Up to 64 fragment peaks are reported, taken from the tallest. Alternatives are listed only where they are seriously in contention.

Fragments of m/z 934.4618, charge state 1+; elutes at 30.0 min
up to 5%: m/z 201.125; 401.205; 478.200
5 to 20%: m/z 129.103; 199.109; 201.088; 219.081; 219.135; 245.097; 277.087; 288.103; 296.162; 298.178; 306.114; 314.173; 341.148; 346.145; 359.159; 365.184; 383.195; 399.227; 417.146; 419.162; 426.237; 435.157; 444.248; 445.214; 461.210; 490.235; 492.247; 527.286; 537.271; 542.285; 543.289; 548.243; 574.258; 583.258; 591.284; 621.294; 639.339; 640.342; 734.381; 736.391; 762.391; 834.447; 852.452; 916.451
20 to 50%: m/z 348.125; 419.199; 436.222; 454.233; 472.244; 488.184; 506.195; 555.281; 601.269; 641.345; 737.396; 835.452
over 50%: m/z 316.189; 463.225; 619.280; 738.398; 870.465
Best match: EALSAM[Oxidation]PTV
Probability correct: 99%
Alternative assignments: none in contention
Calculated monoisotopic mass: 933.4477 Da
Protein: Antigen peptide transporter 1 (TAP1, Q03518)
Protein positions: 369-377
Species: Homo sapiens
Neutral mass: 933.455 Da
Residues the ladder does not order: E1-A2, T8-V9
What each peak is:
219.135 y2
316.189 y3
463.225 y4
621.294 y6
734.381 y7
201.088 b2
314.173 b3
401.205 b4
472.244 b5
619.280 b6
201.125 y2-H2O
298.178 y3-H2O
399.227 y4-CH4SO
445.214 y4-H2O
383.195 b4-H2O
454.233 b5-H2O
555.281 b6-CH4SO
601.269 b6-H2O
444.248 a5
591.284 a6
870.465 prec-CH4SO
916.451 prec-H2O
288.103 internal SAM[Oxidation]-H2O
306.114 internal SAM[Oxidation]
346.145 internal M[Oxidation]PT
419.199 internal LSAM[Oxidation]

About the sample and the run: The sample analysed here came from Homo sapiens. Recorded for this sample: strain: Karpas-1106P; material: cells (cell line); health: primary mediastinal large B-cell lymphoma; extract: HLA class-I bound peptides (W6/32 immunopurification). Take into account that no protease digestion was applied to these peptides. Instrument = Q Exactive; fragmentation = HCD.